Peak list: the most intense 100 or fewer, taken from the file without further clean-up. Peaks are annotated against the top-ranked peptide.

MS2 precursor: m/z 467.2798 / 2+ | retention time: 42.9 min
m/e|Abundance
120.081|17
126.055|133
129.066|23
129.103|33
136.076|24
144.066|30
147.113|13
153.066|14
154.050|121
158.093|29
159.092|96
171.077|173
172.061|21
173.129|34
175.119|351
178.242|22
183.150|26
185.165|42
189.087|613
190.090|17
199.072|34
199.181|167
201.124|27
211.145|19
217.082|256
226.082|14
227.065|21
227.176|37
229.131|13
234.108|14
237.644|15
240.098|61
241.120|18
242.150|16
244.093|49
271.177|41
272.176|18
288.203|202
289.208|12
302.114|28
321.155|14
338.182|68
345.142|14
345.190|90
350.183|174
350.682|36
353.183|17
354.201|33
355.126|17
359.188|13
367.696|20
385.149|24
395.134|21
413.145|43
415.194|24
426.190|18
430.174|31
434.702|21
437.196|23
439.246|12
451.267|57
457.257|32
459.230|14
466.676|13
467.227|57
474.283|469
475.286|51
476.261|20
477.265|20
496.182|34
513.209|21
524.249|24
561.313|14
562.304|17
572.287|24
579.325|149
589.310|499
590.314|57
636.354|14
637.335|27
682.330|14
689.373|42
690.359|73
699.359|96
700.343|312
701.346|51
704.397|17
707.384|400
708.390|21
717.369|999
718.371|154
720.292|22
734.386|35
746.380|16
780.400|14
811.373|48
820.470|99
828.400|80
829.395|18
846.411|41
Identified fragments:
175.12 y1 +R
338.18 y2 +Y
451.27 y3 +L
579.33 y4 +Q
707.38 y5 +Q
820.47 y6 +L
227.18 b2 +LL
158.09 y1-NH3
321.16 y2-NH3
561.31 y4-H2O
562.30 y4-NH3
690.36 y5-NH3
199.18 a2
136.08 imm(Y)
708.39 y5 M+1
Suggested sequence: LLQQLYR - 0.99
Mods: none
Elemental formula: C43H72N12O11
Calculated monoisotopic mass: 932.5444 Da
Error: +0.7 ppm
Measured neutral mass: 932.545 Da
Apparently also in the isolation window: SEQDWLR, 2+, precursor 467.23. Ions: b2 217.08, y2 288.20, b3 345.14, y3 474.28, y4 589.31, y5 717.37, y6 846.41

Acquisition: Sample origin: Moorella thermoacetica ATCC 39073. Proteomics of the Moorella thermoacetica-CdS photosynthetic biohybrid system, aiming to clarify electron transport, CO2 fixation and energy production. Sample details: strain: ATCC 39073. Digestion enzyme: trypsin. MS2 spectra: HCD, acquired on Orbitrap Fusion Lumos.